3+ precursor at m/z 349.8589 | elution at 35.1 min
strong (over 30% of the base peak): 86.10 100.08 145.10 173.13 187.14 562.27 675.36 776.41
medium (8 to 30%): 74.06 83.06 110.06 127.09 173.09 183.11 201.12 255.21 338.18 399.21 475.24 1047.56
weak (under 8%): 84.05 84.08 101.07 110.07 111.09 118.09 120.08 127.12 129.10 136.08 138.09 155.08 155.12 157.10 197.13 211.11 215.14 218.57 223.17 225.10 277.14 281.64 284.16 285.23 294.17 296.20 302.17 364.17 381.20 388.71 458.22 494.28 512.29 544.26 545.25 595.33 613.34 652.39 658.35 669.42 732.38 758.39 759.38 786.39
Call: ATVTISHRY
Posterior probability: 99%
Could also be: -
Formula: C46H74N14O14
Error: +3.8 ppm
Share of listed intensity explained: 78%
Bond coverage: 6 of 8
From protein: Bifunctional methylenetetrahydrofolate dehydrogenase/cyclohydrolase, mitochondrial (MTHFD2, P13995)
Position in protein: 226-234
Organism: Homo sapiens
Precursor neutral mass: 1046.555 Da
Fragment annotation: y2 +RY at 338.18, y3 +H at 475.24, y4 +S at 562.27, y4^2 at 281.64, y5 +I at 675.36, y6 +T at 776.41, y6^2 at 388.71, b2 +AT at 173.09, y3-NH3 at 458.22, y4-H2O at 544.26, y4-NH3 at 545.25, y6-H2O at 758.39, y6-NH3 at 759.38, b2-H2O at 155.08, a2 at 145.10, parent at 1047.56, int. TV-CO at 173.13, int. TV-H2O at 183.11, int. TI-CO at 187.14, int. TI-H2O at 197.13, int. TV at 201.12, int. TI at 215.14, int. SH at 225.10, int. TVT-H2O at 284.16, int. TVT at 302.17, int. SHR at 381.20, int. ISHR at 494.28, immonium T at 74.06, immonium L/I at 86.10, immonium H at 110.07, immonium Y at 136.08

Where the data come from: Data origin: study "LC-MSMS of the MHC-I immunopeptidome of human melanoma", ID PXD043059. Derived from Homo sapiens. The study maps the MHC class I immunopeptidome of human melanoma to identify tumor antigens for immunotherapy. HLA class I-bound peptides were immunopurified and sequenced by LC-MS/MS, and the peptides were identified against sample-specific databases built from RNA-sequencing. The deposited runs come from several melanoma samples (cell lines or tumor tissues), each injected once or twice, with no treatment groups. Experimental condition: extract: MHC class I immunoprecipitated peptides. Sample preparation did not include digestion with a protease. Acquisition was done on orbitrap.